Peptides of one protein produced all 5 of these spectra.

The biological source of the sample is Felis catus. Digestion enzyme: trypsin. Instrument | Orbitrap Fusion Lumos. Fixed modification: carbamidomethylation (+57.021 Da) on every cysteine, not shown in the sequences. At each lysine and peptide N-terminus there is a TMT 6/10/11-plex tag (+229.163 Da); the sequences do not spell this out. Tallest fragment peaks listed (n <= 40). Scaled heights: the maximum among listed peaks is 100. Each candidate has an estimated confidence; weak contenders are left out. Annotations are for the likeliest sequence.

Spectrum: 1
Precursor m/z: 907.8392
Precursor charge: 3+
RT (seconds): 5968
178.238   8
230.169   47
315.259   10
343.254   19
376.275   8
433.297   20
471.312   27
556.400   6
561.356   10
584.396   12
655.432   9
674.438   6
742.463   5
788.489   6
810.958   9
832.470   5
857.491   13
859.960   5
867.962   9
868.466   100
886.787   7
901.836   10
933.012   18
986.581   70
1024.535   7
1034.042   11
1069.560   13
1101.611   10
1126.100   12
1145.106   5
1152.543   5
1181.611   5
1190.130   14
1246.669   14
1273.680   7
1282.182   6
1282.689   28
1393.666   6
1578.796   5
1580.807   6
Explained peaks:
376.275 y1
433.297 y2
561.356 y3
674.438 y4
986.581 y7
1101.611 y8
933.012 y12²⁺
1034.042 y14²⁺
1069.560 y15²⁺
1126.100 y16²⁺
1190.130 y17²⁺
343.254 b1
471.312 b2
584.396 b3
655.432 b4
742.463 b5
857.491 b6
810.958 b10²⁺
868.466 b11²⁺
1024.535 b14²⁺
1145.106 b16²⁺
1181.611 y17-NH3²⁺
859.960 b11-NH3²⁺
315.259 a1
556.400 a3
901.836 parent-H2O³⁺
230.169 whole tag
Ranking:
* LQIASDENYKDPTNLQGK: firm

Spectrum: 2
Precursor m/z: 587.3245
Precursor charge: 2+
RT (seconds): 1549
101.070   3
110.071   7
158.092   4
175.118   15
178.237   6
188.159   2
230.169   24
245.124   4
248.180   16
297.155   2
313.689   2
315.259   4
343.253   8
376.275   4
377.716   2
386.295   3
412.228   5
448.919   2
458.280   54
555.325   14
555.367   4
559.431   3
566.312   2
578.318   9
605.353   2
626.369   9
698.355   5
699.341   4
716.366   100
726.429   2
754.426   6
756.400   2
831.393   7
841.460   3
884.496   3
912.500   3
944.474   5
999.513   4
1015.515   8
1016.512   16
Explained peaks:
175.118 y1
716.366 y7
831.393 y8
343.253 b1
458.280 b2
626.369 b4
754.426 b5
841.460 b6
912.500 b7
158.092 y1-NH3
245.124 y2-NH3
698.355 y7-H2O
699.341 y7-NH3
315.259 a1
726.429 a5
884.496 a7
578.318 parent-H2O²⁺
297.155 PAQ internal
101.070 imm(Q)
230.169 whole tag
Ranking:
* LDPAQSASR: firm

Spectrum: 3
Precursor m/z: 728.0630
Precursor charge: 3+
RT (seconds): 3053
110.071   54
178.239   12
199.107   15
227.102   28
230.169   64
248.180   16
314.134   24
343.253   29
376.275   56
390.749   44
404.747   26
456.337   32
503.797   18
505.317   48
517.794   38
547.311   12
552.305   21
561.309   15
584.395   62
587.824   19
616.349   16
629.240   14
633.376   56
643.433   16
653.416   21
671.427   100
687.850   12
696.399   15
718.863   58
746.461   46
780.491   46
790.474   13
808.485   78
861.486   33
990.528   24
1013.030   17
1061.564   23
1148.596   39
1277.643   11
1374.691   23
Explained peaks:
376.275 y1
505.317 y2
633.376 y3
746.461 y4
861.486 y5
990.528 y6
1061.564 y7
1148.596 y8
1277.643 y9
1374.691 y10
687.850 y10²⁺
343.253 b1
456.337 b2
584.395 b3
671.427 b4
808.485 b5
404.747 b5²⁺
517.794 b7²⁺
561.309 b8²⁺
718.863 b11²⁺
616.349 y3-NH3
653.416 b4-H2O
790.474 b5-H2O
552.305 b8-H2O²⁺
587.824 b9-H2O²⁺
643.433 a4
780.491 a5
199.107 PE-CO internal
227.102 PE internal
314.134 PES internal
629.240 PESAED internal
110.071 imm(H)
230.169 whole tag
Ranking:
* LIQSHPESAEDLQEK: firm

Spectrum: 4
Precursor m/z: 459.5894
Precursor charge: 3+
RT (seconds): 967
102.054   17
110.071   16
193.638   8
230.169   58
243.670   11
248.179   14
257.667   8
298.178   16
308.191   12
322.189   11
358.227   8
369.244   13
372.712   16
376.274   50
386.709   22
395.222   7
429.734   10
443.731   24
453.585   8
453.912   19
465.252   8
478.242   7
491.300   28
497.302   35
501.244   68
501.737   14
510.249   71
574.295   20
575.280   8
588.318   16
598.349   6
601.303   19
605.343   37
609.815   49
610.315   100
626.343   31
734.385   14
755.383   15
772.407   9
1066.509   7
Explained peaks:
376.274 y1
491.300 y2
605.343 y3
734.385 y4
193.638 b1²⁺
257.667 b2²⁺
322.189 b3²⁺
772.407 b4
386.709 b4²⁺
443.731 b5²⁺
501.244 b6²⁺
588.318 y3-NH3
497.302 b2-NH3
626.343 b3-NH3
755.383 b4-NH3
453.585 parent-H2O³⁺
453.912 parent-NH3³⁺
102.054 imm(E)
230.169 whole tag
Ranking:
* RQEENDK: firm

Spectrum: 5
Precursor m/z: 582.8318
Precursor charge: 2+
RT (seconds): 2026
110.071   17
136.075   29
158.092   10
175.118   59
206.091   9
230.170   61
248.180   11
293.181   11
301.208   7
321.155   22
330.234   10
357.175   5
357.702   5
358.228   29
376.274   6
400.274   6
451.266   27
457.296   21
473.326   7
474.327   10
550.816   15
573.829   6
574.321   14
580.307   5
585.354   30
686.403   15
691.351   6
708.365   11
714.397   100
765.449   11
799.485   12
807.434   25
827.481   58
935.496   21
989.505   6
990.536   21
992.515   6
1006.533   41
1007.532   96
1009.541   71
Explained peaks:
175.118 y1
451.266 y3
580.307 y4
708.365 y5
807.434 y6
358.228 b1
457.296 b2
585.354 b3
714.397 b4
827.481 b5
990.536 b6
158.092 y1-NH3
321.155 y2-NH3
330.234 a1
686.403 a4
799.485 a5
573.829 parent-H2O²⁺
574.321 parent-NH3²⁺
357.175 VQE internal
136.075 imm(Y)
230.170 whole tag
Ranking:
* QVQELYR: firm

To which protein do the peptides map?
Spectrin alpha, non-erythrocytic 1 (SPTAN1, A0ABI8AFI9).